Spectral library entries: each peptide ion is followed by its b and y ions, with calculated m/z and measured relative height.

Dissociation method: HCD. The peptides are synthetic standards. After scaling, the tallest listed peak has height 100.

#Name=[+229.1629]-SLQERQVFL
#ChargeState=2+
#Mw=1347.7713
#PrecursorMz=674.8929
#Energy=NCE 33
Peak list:
132.102:3 <y1>,279.170:35 <y2>,317.202:18 <b1>,378.239:3 <y3>,
422.248:47 <b5++>,430.286:18 <b2>,486.277:30 <b6++>,535.811:64 <b7++>,
558.345:29 <b3>,609.346:100 <b8++>,662.398:27 <y5>,687.387:34 <b4>,
791.441:9 <y6>,843.489:7 <b5>,919.500:15 <y7>,1032.584:19 <y8>,
1070.616:8 <b7>
//

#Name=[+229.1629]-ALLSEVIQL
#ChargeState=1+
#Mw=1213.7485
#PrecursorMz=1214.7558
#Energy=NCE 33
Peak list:
301.207:16 <b1>,414.291:52 <b2>,527.375:66 <b3>,614.407:17 <b4>,
743.450:100 <b5>,842.518:56 <b6>,955.603:27 <b7>,1083.661:29 <b8>
//

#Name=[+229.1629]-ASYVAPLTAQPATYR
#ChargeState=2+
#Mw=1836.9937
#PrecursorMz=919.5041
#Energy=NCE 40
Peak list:
175.119:48 <y1>,301.207:85 <b1>,338.182:8 <y2>,388.239:90 <b2>,
439.230:6 <y3>,551.303:100 <b3>,607.320:29 <y5>,650.371:69 <b4>,
721.408:71 <b5>,735.378:5 <y6>,806.416:9 <y7>,907.463:7 <y8>,
931.545:7 <b7>,1020.547:4 <y9>,1032.593:4 <b8>,1103.630:2 <b9>,
1117.600:25 <y10>,1188.637:18 <y11>,1287.706:7 <y12>,1450.769:4 <y13>,
1537.801:6 <y14>
//

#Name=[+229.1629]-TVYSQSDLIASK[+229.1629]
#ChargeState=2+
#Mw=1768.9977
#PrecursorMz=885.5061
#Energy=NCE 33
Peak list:
331.218:73 <b1>,376.276:45 <y1>,430.286:83 <b2>,463.308:61 <y2>,
534.345:100 <y3>,593.350:57 <b3>,647.429:38 <y4>,680.382:30 <b4>,
760.513:71 <y5>,808.440:21 <b5>,875.540:22 <y6>,895.472:10 <b6>,
962.572:35 <y7>,1010.499:85 <b7>,1090.631:25 <y8>,1123.583:44 <b8>,
1177.663:38 <y9>,1236.667:41 <b9>,1307.704:18 <b10>,1340.726:33 <y10>,
1439.794:14 <y11>
//

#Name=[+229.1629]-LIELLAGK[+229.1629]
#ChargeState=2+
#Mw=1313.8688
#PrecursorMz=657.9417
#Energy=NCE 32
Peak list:
343.254:100 <b1>,376.276:18 <y1>,433.297:71 <y2>,456.338:66 <b2>,
504.334:91 <y3>,585.381:82 <b3>,617.418:70 <y4>,698.465:71 <b4>,
730.502:55 <y5>,811.549:63 <b5>,859.545:68 <y6>,882.586:42 <b6>,
939.608:8 <b7>,972.629:71 <y7>
//

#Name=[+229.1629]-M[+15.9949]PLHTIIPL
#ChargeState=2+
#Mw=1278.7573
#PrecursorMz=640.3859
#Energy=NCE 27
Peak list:
229.155:67 <y2>,342.239:9 <y3>,362.704:4 <b4++>,377.206:1 <b1>,
413.228:35 <b5++>,469.770:81 <b6++>,526.312:100 <b7++>,574.839:3 <b8++>,
587.342:1 <b3>,724.401:2 <b4>,825.449:2 <b5>,938.533:6 <b6>,
1051.617:21 <b7>
//

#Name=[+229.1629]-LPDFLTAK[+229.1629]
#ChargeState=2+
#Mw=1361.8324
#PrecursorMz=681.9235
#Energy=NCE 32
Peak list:
343.254:83 <b1>,376.276:11 <y1>,440.307:1 <b2>,447.313:11 <y2>,
510.800:5 <y7++>,548.361:15 <y3>,555.334:30 <b3>,661.445:7 <y4>,
702.402:6 <b4>,808.513:31 <y5>,815.486:6 <b5>,916.534:3 <b6>,
923.540:3 <y6>,987.571:3 <b7>,1020.593:100 <y7>
//

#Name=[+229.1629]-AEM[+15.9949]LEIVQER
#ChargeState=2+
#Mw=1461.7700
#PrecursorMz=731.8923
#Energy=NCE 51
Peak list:
175.119:100 <y1>,301.207:61 <b1>,304.162:14 <y2>,430.250:86 <b2>,
432.220:10 <y3>,531.289:9 <y4>,577.285:17 <b3>,644.373:18 <y5>,
690.369:3 <b4>,773.415:7 <y6>,819.412:4 <b5>,886.499:6 <y7>
//